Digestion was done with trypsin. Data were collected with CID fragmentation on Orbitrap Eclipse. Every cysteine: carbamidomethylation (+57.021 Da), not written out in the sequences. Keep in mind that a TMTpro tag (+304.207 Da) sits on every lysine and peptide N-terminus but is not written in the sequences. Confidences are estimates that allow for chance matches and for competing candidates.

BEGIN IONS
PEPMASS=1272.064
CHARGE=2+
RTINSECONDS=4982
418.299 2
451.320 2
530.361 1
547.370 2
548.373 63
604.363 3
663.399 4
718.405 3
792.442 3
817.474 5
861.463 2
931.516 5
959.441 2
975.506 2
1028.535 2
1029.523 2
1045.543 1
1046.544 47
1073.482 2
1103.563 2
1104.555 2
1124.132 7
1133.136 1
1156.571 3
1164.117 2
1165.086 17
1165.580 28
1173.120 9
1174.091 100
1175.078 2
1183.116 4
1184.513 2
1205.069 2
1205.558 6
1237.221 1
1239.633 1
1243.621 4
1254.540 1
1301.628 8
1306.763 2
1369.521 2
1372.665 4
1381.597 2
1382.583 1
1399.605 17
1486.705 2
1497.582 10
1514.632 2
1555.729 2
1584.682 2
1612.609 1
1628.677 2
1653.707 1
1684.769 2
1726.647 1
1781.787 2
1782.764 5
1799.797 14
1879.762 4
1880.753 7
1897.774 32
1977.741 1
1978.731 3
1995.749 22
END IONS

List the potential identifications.
LGENVNDGAS(ph)ENS(ph)EDPK
Confidence in the match: secure

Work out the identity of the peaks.
y2 548.373, b7 1046.544, b15-H3PO4 1897.774, b15 1995.749, y10-H3PO4 1399.605, y10 1497.582, b14-H3PO4 1782.764, b5 817.474, b6 931.516, y3 663.399, b10-H3PO4 1243.621, b11-H3PO4 1372.665, b3 604.363, b4 718.405, b15-NH3 1978.731, y4 792.442, y1 451.320, y6-H3PO4 975.506, b1 418.299, b7-NH3 1029.523, y5-H3PO4 861.463, y7-H2O 1184.513, y6 1073.482, b12-H3PO4 1486.705, y7-H3PO4 1104.555, b12 1584.682, y8 1369.521, b8 1103.563, y12-H3PO4 1628.677, y11-H3PO4 1514.632, y5 959.441, b7-H2O 1028.535, b15-H2O 1977.741, b13-H3PO4 1653.707, y12 1726.647, y11 1612.609, y2-H2O 530.361